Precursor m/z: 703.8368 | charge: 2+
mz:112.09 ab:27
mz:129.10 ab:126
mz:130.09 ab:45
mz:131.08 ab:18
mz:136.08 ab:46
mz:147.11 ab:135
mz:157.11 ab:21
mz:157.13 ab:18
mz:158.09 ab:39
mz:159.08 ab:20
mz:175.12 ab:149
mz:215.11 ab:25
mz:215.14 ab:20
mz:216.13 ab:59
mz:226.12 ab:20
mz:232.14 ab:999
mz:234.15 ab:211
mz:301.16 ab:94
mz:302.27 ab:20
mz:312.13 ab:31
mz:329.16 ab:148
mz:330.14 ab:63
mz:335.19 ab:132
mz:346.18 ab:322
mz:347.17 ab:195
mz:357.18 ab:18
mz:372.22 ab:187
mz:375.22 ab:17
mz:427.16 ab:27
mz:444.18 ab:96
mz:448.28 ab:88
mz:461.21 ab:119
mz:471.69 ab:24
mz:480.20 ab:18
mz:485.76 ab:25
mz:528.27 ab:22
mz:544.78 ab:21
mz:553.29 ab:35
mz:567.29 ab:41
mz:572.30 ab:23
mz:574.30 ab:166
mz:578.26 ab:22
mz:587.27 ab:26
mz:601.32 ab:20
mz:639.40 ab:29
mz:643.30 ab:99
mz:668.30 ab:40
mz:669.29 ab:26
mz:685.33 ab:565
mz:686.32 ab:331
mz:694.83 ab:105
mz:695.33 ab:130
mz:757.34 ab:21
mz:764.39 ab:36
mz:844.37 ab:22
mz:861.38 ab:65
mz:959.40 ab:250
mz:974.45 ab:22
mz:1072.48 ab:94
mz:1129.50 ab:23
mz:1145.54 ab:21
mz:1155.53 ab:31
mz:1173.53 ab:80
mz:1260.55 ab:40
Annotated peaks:
112.09	imm. R-NH3
129.10	y1-H2O+
130.09	y1-NH3+
147.11	y1+
216.13	y2-H2O+
234.15	y2+
335.19	y3+
448.28	y4+
471.69	b9-NH3++
480.20	b9++
528.27	b5+
578.26	b11-H2O++
587.27	b11++
643.30	b6+
694.83	parent-H2O++
695.33	parent-NH3++
757.34	b7+
764.39	y7+
844.37	b8+
959.40	b9+
1072.48	b10+
1145.54	a11+
1173.53	b11+
Assignment: RGGAWDNSDLTSK 0.99
Chemical formula: C58H91N19O22 | Bond coverage: 8 of 12 | Measured neutral mass: 1405.659 Da | Order taken from the database: R1-W5

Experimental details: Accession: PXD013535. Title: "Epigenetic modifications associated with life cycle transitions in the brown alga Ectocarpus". The sample was prepared from Ectocarpus siliculosus. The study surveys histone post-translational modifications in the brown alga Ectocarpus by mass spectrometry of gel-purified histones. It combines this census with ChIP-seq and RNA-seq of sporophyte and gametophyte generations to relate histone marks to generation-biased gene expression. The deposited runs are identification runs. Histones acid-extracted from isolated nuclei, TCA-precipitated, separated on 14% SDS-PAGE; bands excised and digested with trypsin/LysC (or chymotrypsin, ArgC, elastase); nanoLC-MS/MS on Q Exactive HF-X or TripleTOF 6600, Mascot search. Recorded for this sample: strain: Ec32; material: histones from isolated nuclei; extract: acid-extracted histones, SDS-PAGE gel band, protease digest. Proteins were cut into peptides with trypsin. The spectra come from Q Exactive HF-X, and fragmentation was by HCD.